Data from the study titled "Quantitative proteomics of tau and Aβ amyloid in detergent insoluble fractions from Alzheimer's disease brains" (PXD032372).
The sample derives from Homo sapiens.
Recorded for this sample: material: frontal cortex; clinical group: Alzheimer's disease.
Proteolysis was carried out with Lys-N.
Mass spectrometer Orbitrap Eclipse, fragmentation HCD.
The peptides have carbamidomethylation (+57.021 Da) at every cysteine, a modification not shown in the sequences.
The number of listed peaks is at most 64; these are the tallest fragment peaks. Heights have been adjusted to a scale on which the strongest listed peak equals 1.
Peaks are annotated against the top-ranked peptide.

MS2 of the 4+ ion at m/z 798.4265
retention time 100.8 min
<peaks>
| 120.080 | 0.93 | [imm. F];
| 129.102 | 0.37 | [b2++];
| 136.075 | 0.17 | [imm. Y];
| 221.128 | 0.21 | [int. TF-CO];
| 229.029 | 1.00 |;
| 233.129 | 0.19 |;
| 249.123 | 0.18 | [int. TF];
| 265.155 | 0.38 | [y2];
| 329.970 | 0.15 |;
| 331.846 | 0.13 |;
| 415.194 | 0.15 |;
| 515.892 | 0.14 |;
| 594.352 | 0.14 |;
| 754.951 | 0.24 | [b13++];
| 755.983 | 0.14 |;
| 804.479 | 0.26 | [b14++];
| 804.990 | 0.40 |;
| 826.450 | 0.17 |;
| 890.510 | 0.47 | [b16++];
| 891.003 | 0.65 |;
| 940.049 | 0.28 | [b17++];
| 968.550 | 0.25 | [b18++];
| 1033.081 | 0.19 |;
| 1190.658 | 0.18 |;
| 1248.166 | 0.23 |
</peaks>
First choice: KKNIILEEGKEILVGDVGQTVDDPYATFV (90%)
Error: -1.3 ppm | Bonds covered: 7 of 28 | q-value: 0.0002 | Neutral mass: 3189.677 Da | Residues whose order the peaks leave open: N3-L13, G15-D16, Q19-T27, F28-V29